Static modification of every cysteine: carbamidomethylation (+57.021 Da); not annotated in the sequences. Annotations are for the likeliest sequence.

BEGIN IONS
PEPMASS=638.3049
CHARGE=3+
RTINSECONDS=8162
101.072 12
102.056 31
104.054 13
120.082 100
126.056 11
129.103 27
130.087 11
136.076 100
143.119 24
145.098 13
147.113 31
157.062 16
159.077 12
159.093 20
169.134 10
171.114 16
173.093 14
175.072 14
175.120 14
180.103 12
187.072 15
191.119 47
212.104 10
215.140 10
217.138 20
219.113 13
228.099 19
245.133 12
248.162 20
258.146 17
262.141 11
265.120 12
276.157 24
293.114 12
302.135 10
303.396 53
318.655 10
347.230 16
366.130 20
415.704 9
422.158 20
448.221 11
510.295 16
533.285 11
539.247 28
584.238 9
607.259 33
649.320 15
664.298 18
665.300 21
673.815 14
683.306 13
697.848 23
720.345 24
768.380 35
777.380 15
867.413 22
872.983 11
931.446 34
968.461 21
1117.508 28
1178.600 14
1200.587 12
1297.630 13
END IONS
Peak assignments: E immonium at 102.056; F immonium at 120.082; y1-H2O+ at 129.103; y1-NH3+ at 130.087; Y immonium at 136.076; y1+ at 147.113; a2+ at 191.119; b2+ at 219.113; y2+ at 248.162; SDV internal at 302.135; y3+ at 347.230; YSD internal at 366.130; EYE internal at 422.158; y4+ at 510.295; b5+ at 584.238; b6-H2O+ at 665.300; b6+ at 683.306; y6+ at 768.380; y7+ at 931.446; y9+ at 1117.508
Plausible peptides:
#1 AFYSDVLGEYEEYVTK - 99%
PTMs: none
Formula: C89H125N17O30
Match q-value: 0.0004
Species: Drosophila melanogaster

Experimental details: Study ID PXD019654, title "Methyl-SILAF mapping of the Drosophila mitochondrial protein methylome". Material from Drosophila melanogaster was analysed. Proteins were proteolysed with trypsin. Fragmentation = HCD.